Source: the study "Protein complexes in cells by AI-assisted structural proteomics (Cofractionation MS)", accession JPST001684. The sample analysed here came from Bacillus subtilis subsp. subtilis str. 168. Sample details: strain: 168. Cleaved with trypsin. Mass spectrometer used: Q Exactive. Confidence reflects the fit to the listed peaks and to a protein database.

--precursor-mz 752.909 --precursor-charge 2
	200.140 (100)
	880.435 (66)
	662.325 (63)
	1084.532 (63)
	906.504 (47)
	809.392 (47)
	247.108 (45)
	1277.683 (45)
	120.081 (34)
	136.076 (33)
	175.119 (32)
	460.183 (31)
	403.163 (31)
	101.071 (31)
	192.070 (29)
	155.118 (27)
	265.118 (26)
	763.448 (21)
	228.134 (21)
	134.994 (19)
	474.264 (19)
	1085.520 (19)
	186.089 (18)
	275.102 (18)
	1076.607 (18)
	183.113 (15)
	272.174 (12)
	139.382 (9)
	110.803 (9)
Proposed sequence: NISNGLE[Methyl]AIQYLR
Probability correct: 0.40
Measured neutral mass: 1503.803 Da
Fragment ions: 175.119 -> y1+, 763.448 -> y6+, 906.504 -> y7+, 1076.607 -> y9+, 1277.683 -> y11+, 228.134 -> b2+, 200.140 -> a2+, 101.071 -> imm Q, 136.076 -> imm Y